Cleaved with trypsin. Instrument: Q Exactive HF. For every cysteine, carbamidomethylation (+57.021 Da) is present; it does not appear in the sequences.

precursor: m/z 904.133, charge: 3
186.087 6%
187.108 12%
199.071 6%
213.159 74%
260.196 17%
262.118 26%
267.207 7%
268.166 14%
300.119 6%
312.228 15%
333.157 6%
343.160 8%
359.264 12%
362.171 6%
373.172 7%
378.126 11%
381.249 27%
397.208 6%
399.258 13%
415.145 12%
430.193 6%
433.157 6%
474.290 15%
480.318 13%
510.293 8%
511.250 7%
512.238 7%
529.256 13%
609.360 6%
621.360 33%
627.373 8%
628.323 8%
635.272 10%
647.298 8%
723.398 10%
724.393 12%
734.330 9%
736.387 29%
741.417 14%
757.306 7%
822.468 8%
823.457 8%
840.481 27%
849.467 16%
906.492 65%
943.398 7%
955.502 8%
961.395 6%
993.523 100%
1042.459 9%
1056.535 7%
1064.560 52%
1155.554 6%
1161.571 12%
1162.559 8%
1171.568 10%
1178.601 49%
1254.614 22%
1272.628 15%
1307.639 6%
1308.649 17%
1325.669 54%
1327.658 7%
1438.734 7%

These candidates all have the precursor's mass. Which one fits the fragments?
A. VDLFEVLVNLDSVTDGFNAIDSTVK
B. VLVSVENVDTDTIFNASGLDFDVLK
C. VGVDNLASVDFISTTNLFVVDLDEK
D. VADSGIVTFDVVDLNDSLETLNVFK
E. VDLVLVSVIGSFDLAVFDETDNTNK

B, which is VLVSVENVDTDTIFNASGLDFDVLK. Tally of matched b and y ions: 0 for A, 19 for B, 0 for C, 2 for D and 0 for E.

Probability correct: 0.99
Matched peaks: y9+ = 993.523 | b2+ = 213.159 | y8+ = 906.492 | y12+ = 1325.669 | y10+ = 1064.560 | y11+ = 1178.601 | y5+ = 621.360 | y6+ = 736.387 | b4-H2O+ = 381.249 | b8+ = 840.481 | FN internal = 262.118 | b12-H2O+ = 1254.614 | y2+ = 260.196 | y12-NH3+ = 1308.649 | y7+ = 849.467 | b3+ = 312.228 | b12+ = 1272.628 | y4+ = 474.290 | b7+ = 741.417 | b5-H2O+ = 480.318 | b4+ = 399.258 | y3+ = 359.264 | y11-NH3+ = 1161.571 | VS internal = 187.108 | b7-NH3+ = 724.393 | DFD internal = 378.126 | b7-H2O+ = 723.398 | b8-H2O+ = 822.468 | b8-NH3+ = 823.457 | b9+ = 955.502 | b6+ = 627.373 | VEN internal = 343.160 | SGLD internal = 373.172 | FNA internal = 333.157 | DTDT internal = 433.157 | NA internal = 186.087 | SVEN internal = 430.193 | FDV internal = 362.171 | b6-H2O+ = 609.360